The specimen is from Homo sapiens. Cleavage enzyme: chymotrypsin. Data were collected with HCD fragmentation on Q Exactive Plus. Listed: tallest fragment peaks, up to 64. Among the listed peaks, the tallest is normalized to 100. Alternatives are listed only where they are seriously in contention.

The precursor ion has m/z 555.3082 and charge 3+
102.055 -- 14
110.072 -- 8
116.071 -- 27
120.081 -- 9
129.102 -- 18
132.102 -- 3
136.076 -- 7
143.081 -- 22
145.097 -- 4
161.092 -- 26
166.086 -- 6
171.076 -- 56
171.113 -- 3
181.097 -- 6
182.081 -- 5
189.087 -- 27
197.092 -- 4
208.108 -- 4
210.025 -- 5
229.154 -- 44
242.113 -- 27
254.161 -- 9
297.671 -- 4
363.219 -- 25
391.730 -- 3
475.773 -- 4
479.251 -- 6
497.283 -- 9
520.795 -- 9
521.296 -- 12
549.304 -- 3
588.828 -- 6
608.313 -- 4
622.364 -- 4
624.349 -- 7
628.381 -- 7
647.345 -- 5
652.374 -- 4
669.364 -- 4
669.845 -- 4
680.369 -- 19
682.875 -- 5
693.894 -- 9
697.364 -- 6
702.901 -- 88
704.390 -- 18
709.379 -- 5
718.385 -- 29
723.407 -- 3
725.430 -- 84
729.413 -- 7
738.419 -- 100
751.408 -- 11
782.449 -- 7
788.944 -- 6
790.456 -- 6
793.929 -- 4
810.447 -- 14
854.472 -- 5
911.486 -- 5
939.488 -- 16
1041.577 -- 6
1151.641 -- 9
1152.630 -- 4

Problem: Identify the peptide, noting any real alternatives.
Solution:
1. STAPRPSLEPTRAAPL: very high, 99%

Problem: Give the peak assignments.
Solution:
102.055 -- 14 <E immonium>
110.072 -- 8 <unknown>
116.071 -- 27 <unknown>
120.081 -- 9 <unknown>
129.102 -- 18 <unknown>
132.102 -- 3 <y1>
136.076 -- 7 <unknown>
143.081 -- 22 <int. AA>
145.097 -- 4 <unknown>
161.092 -- 26 <a2>
166.086 -- 6 <unknown>
171.076 -- 56 <b2-H2O>
171.113 -- 3 <unknown>
181.097 -- 6 <unknown>
182.081 -- 5 <unknown>
189.087 -- 27 <b2>
197.092 -- 4 <unknown>
208.108 -- 4 <unknown>
210.025 -- 5 <unknown>
229.154 -- 44 <y2>
242.113 -- 27 <b3-H2O>
254.161 -- 9 <int. PR>
297.671 -- 4 <unknown>
363.219 -- 25 <y7++>
391.730 -- 3 <unknown>
475.773 -- 4 <y9-NH3++>
479.251 -- 6 <unknown>
497.283 -- 9 <int. PTRAA>
520.795 -- 9 <unknown>
521.296 -- 12 <unknown>
549.304 -- 3 <parent-H2O+++>
588.828 -- 6 <unknown>
608.313 -- 4 <unknown>
622.364 -- 4 <unknown>
624.349 -- 7 <unknown>
628.381 -- 7 <y6>
647.345 -- 5 <b12++>
652.374 -- 4 <unknown>
669.364 -- 4 <a7>
669.845 -- 4 <unknown>
680.369 -- 19 <int. PRPSLE>
682.875 -- 5 <unknown>
693.894 -- 9 <y13-H2O++>
697.364 -- 6 <b7>
702.901 -- 88 <y13++>
704.390 -- 18 <unknown>
709.379 -- 5 <b14-H2O++>
718.385 -- 29 <b14++>
723.407 -- 3 <unknown>
725.430 -- 84 <y7>
729.413 -- 7 <y14-H2O++>
738.419 -- 100 <y14++>
751.408 -- 11 <unknown>
782.449 -- 7 <a8>
788.944 -- 6 <y15++>
790.456 -- 6 <unknown>
793.929 -- 4 <unknown>
810.447 -- 14 <b8>
854.472 -- 5 <y8>
911.486 -- 5 <unknown>
939.488 -- 16 <b9>
1041.577 -- 6 <unknown>
1151.641 -- 9 <y11>
1152.630 -- 4 <unknown>